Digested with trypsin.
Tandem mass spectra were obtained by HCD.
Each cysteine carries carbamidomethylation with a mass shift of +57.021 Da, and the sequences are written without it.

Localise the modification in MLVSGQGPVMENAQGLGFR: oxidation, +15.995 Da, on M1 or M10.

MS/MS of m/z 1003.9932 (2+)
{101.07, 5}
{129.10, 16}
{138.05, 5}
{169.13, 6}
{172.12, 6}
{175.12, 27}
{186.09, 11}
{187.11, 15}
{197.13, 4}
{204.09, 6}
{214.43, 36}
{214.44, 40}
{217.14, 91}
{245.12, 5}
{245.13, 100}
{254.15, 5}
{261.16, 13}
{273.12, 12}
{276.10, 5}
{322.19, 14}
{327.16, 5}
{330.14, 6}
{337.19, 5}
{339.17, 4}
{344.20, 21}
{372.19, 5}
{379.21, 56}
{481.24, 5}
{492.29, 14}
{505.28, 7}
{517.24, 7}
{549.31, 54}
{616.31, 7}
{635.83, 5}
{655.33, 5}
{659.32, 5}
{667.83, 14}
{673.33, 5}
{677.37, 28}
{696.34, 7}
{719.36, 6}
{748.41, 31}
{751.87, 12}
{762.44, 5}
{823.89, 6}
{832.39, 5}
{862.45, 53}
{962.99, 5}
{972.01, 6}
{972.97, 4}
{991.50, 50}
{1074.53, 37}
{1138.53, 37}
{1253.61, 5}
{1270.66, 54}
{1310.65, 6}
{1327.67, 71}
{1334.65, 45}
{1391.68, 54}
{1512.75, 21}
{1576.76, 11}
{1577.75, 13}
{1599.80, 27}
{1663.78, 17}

Looking at b2+ at 245.13, y12+ at 1334.65 and y13+ at 1391.68, the match is with M10, not with M1. The site is M10: MLVSGQGPVM[+15.9949]ENAQGLGFR.

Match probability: 0.99
Annotated peaks: 101.07 Q immonium, 169.13 internal PV-CO, 175.12 y1+, 186.09 internal GQ, 187.11 internal VS, 197.13 internal PV, 217.14 a2+, 245.13 b2+, 254.15 internal GPV, 273.12 internal SGQ, 322.19 y2+, 330.14 internal SGQG, 344.20 b3+, 372.19 internal VSGQ, 379.21 y3+, 492.29 y4+, 549.31 y5+, 616.31 b6+, 635.83 y12-CH4SO++, 655.33 b7-H2O+, 659.32 y12-NH3++, 667.83 y12++, 673.33 b7+, 677.37 y6+, 696.34 y13++, 748.41 y7+, 823.89 y16-NH3++, 832.39 y16++, 862.45 y8+, 991.50 y9+, 1074.53 y10-CH4SO+, 1138.53 y10+, 1270.66 y12-CH4SO+, 1327.67 y13-CH4SO+, 1334.65 y12+, 1391.68 y13+, 1512.75 y15-CH4SO+, 1576.76 y15+, 1577.75 y15+ iso1, 1599.80 y16-CH4SO+, 1663.78 y16+